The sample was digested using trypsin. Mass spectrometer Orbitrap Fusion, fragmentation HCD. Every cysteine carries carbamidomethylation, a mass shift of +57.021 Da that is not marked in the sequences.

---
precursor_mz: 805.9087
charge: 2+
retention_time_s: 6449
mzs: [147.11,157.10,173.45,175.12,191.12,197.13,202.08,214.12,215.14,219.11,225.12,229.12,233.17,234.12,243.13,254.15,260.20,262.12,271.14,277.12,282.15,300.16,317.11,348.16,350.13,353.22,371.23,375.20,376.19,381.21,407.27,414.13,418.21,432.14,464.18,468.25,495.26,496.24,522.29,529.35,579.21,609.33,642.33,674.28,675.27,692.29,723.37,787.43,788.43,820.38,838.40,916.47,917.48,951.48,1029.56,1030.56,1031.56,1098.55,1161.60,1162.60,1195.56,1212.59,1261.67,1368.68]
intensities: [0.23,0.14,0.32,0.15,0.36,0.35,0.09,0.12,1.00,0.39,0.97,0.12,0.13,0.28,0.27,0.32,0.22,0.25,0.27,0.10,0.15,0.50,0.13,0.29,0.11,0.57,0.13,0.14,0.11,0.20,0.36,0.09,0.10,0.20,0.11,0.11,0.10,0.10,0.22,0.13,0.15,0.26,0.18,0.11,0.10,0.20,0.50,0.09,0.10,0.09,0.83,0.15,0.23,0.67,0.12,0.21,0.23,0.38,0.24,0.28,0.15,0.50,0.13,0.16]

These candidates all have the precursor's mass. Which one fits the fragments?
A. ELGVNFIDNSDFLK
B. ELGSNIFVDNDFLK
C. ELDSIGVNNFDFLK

Best fit: A
Matched b and y ions stand at 13 for A, 7 for B and 6 for C.

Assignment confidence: high
Peak identities: {"147.11": "y1", "157.10": "int(GV)", "202.08": "int(NS)", "214.12": "int(VN)", "215.14": "a2", "225.12": "b2-H2O", "229.12": "int(ID)", "234.12": "int(NF-CO)", "243.13": "b2", "260.20": "y2", "262.12": "int(NF)", "271.14": "int(GVN)", "282.15": "b3-H2O", "300.16": "b3", "317.11": "int(DNS)", "350.13": "int(SDF)", "375.20": "int(NFI)", "376.19": "int(FID)", "381.21": "b4-H2O", "407.27": "y3", "418.21": "int(GVNF)", "432.14": "int(DNSD)", "464.18": "int(NSDF)", "495.26": "b5-H2O", "496.24": "b5-NH3", "522.29": "y4", "609.33": "y5", "642.33": "b6-H2O", "723.37": "y6", "820.38": "y7-H2O", "838.40": "y7", "951.48": "y8", "1098.55": "y9", "1195.56": "y10-NH3", "1212.59": "y10", "1368.68": "y12"}